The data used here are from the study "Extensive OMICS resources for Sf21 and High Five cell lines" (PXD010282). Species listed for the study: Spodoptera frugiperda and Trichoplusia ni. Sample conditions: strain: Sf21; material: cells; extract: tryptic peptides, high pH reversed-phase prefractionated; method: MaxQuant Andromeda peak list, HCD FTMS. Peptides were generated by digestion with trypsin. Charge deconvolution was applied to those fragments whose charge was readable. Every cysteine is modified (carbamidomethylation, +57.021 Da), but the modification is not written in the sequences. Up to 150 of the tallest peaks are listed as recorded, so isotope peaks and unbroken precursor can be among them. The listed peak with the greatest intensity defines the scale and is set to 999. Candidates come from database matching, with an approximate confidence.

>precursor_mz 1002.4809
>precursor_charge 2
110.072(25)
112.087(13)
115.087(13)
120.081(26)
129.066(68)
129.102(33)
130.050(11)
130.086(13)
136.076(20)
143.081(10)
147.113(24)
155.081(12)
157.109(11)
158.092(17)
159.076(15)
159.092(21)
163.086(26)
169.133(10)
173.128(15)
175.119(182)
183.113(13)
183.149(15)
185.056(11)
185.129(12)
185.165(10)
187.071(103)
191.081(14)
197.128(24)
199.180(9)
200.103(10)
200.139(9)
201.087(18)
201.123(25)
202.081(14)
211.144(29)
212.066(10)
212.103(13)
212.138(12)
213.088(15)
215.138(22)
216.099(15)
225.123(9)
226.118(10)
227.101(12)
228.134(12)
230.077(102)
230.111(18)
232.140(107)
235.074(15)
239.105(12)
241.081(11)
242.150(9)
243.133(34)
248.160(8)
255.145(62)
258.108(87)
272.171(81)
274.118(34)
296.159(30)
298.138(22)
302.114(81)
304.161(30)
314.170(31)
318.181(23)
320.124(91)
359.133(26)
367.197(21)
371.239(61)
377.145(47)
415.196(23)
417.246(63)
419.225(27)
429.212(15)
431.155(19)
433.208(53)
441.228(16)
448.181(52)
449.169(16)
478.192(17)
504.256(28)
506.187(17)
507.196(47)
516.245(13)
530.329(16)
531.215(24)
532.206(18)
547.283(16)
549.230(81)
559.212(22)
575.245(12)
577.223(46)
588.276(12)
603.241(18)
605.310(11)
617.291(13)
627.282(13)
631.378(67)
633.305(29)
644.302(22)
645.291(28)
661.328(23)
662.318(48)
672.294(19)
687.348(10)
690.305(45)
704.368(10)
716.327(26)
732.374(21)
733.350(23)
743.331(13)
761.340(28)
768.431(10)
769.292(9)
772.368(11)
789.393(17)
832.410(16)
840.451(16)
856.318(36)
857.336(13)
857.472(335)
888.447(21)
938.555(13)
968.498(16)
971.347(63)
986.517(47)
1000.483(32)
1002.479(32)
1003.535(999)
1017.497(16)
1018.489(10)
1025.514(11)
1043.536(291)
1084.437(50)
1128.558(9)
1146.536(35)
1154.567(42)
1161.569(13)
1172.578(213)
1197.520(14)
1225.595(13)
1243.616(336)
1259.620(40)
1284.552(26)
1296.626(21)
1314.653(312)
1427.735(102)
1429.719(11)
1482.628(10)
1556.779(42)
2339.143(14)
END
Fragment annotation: 175.119 y1 +R | 304.161 y2 +E | 417.246 y3 +L | 530.329 y4 +I | 631.378 y5 +T | 857.472 y7 +PE | 986.517 y8 +E | 1043.536 y9 +G | 1172.578 y10 +E | 1243.616 y11 +A | 1314.653 y12 +A | 1427.735 y13 +L | 1556.779 y14 +E | 129.066 b2 +AG | 258.108 b3 +E | 448.181 b4 +W[+3.9949] | 577.223 b5 +E | 690.305 b6 +L | 761.340 b7 +A | 157.109 y1-H2O | 158.092 y1-NH3 | 840.451 y7-NH3 | 968.498 y8-H2O | 1154.567 y10-H2O | 1225.595 y11-H2O | 559.212 b5-H2O | 672.294 b6-H2O | 743.331 b7-H2O | 230.111 a3 | 549.230 a5 | 662.318 a6 | 733.350 a7 | 1002.479 p^2 | 115.087 int(AA-CO) | 143.081 int(AA) | 159.076 int(GE-CO) | 185.129 int(LA) | 187.071 int(GE) | 197.128 int(TI-H2O) | 201.087 int(AE) | 215.138 int(TI) | 225.123 int(EL-H2O) | 227.101 int(EP) | 243.133 int(EL) | 296.159 int(ELA-H2O) | 302.114 int(EW[+3.9949]-H2O) | 314.170 int(ELA) | 320.124 int(EW[+3.9949]) | 359.133 int(GEW[+3.9949]-H2O) | 377.145 int(GEW[+3.9949]) | 415.196 int(W[+3.9949]EL-H2O) | 431.155 int(EW[+3.9949]E-H2O) | 433.208 int(W[+3.9949]EL) | 449.169 int(EW[+3.9949]E) | 506.187 int(GEW[+3.9949]E) | 112.087 R-NH3 immonium | 159.092 W immonium
Plausible peptides:
#1 AGEW[+3.9949]ELAAEGEPETILER - 90%
Modifications: oxidation to kynurenine on W4
Molecular formula: C86H134N22O33
Monoisotopic mass: 2002.9484 Da
Error: -0.6 ppm
Share of listed intensity explained: 53%
Cleavages seen: 15 of 17
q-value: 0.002
Measured neutral mass: 2002.947 Da
Order taken from the database: A1-G2, P12-E13